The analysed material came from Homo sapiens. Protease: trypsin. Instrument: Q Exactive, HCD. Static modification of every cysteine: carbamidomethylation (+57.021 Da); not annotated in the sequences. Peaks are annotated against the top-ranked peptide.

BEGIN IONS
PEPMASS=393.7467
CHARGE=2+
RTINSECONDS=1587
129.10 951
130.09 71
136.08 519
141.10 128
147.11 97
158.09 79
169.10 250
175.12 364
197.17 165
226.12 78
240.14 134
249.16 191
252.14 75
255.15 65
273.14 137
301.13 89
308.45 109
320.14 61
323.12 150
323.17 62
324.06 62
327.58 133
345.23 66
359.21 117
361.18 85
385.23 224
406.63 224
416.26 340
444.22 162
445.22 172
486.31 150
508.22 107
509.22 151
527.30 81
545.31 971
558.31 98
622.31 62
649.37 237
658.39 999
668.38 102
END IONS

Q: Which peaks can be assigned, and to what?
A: 175.12 -> y1 +R, 345.23 -> y3 +GI, 416.26 -> y4 +A, 545.31 -> y5 +E, 658.39 -> y6 +L, 158.09 -> y1-NH3, 527.30 -> y5-H2O, 385.23 -> p-NH3^2+

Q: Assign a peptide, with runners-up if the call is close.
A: KLEAGIR [confident]

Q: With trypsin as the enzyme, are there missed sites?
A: 1; cleavage was missed after K1.

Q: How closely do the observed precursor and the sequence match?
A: Computed m/z 393.7452, giving +3.7 ppm error.

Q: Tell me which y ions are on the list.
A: y1, y3, y4, y5 and y6.

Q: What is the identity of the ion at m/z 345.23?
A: The peak at m/z 345.23 comes from y3, that is, the last 3 residues (GIR), charge 1+.